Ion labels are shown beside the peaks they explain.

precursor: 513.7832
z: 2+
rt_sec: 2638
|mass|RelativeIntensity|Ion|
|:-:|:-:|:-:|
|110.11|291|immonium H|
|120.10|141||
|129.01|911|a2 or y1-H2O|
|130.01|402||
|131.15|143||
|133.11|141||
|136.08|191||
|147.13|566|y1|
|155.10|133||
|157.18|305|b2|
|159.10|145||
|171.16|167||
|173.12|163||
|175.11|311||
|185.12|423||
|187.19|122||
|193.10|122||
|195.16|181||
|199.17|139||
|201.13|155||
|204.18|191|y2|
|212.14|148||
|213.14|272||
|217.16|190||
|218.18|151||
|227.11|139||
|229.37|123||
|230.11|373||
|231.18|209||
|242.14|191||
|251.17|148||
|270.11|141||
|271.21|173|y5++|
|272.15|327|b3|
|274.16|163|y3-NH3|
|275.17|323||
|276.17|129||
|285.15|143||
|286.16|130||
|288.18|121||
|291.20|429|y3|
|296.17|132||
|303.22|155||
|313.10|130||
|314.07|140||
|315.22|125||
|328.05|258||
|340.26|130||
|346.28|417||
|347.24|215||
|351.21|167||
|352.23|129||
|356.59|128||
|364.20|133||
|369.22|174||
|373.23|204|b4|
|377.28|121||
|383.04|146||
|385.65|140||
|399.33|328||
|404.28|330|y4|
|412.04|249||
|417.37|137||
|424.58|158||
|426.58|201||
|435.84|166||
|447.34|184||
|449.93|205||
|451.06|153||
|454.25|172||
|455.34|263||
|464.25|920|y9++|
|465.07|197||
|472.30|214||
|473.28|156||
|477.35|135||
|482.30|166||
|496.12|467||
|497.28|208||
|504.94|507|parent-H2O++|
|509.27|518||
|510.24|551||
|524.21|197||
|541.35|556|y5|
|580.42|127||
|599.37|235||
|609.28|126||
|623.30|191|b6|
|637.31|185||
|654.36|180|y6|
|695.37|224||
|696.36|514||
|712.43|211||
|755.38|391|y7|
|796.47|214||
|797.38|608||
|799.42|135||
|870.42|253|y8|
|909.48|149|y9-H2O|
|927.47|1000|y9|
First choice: VGDTLHLSGK
Reliability: very high
Lower-ranked matches: none
Modified residues: none | Elemental formula: C44H75N13O15 | Error: +1.3 ppm | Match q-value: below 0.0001 | Residues the ladder does not order: none

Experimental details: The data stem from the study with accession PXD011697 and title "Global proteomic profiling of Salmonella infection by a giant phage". Origin (species): Salmonella phage SPN3US. Recorded for this sample: material: cells; medium: M9CA medium with glucose. The sample was digested using trypsin. Measurements were performed with Orbitrap Fusion Lumos as the instrument. Fragments were measured at unit resolution, so match them within 0.5 m/z.